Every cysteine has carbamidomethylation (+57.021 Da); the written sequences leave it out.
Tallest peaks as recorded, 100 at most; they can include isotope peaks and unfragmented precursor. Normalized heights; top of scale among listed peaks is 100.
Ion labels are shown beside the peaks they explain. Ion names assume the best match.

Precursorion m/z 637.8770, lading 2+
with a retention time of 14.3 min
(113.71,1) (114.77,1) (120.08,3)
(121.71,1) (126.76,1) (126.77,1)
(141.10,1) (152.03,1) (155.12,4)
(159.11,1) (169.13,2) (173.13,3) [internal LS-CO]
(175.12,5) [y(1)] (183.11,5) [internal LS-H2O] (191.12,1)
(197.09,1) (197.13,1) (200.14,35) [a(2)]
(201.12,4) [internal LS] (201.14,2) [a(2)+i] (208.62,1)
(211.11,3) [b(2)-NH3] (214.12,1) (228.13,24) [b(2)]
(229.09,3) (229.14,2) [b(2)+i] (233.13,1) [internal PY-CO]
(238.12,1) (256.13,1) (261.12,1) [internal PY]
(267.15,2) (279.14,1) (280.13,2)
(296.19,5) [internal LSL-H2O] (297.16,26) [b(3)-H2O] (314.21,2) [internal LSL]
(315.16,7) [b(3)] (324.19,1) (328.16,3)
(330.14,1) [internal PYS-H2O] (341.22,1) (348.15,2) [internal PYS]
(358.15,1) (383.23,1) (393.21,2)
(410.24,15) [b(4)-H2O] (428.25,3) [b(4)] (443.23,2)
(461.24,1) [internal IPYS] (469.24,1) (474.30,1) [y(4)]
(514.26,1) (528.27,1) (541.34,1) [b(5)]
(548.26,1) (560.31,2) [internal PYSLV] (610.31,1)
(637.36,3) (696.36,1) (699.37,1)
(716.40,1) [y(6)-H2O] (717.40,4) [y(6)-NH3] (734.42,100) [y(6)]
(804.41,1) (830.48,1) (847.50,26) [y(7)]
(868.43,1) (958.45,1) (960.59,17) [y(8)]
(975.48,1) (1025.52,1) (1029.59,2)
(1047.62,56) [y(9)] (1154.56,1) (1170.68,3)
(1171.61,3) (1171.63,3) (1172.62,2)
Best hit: NLSLIPYSLVR
Estimated probability: 99%
Calculated mass: 1273.7394 Da
Error: +0.0 ppm
Cleavages seen: 6 of 10
Residues whose order the peaks leave open: N1-L2, P6-Y7, S8-V10

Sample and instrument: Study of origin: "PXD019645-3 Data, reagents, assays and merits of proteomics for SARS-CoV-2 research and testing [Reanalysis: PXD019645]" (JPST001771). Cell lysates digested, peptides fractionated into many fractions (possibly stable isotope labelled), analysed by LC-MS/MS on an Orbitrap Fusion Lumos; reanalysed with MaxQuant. Recorded for this sample: material: cells. The peptides come from proteins digested with trypsin. MS/MS acquired on Orbitrap Fusion Lumos.